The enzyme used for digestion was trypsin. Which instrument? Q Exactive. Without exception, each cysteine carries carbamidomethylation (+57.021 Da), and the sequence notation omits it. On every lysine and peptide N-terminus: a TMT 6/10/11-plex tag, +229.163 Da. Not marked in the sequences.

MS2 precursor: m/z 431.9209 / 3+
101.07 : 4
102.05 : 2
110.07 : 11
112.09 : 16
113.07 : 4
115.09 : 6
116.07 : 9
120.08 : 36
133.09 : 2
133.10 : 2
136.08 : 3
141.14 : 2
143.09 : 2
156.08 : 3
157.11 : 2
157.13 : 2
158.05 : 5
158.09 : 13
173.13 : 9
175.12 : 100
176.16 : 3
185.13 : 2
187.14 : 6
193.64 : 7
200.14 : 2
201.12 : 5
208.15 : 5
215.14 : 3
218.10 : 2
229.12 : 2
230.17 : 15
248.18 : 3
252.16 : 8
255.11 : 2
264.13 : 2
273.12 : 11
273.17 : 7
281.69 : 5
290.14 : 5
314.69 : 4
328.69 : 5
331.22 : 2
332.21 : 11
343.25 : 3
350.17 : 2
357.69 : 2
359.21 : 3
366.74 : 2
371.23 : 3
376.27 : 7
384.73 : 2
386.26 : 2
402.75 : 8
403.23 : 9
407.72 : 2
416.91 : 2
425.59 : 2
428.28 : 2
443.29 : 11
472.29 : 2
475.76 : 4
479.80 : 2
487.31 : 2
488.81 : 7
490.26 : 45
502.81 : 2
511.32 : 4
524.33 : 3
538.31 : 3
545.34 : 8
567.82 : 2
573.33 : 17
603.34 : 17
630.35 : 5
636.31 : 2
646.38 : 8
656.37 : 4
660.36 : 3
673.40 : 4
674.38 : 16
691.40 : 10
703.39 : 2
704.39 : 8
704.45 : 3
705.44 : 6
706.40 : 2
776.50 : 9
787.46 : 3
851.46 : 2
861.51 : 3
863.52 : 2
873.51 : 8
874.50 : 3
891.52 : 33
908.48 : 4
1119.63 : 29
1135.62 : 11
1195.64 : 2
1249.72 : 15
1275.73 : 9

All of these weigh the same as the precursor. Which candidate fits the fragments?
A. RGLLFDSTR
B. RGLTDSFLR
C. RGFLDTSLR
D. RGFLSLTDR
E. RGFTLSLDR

E, peptide RGFTLSLDR. The b and y ions that match come to 6 for A, 6 for B, 7 for C, 9 for D and 15 for E.

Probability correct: 99%
Labelled peaks: 112.09 imm(R-NH3) | 120.08 imm(F) | 157.11 y1-H2O | 158.09 y1-NH3 | 173.13 int. LS-CO | 175.12 y1 | 187.14 int. TL-CO | 193.64 b1++ | 201.12 int. LS | 215.14 int. TL | 229.12 int. LD | 230.17 tag ion | 273.12 y2-NH3 | 290.14 y2 | 402.75 b5++ | 403.23 y3 | 443.29 b2 | 490.26 y4 | 502.81 b7++ | 573.33 b3-NH3 | 603.34 y5 | 673.40 b4-H2O | 674.38 b4-NH3 | 691.40 b4 | 704.39 y6 | 787.46 b5-NH3 | 851.46 y7 | 863.52 a6 | 873.51 b6-H2O | 874.50 b6-NH3 | 891.52 b6 | 908.48 y8 | 1119.63 b8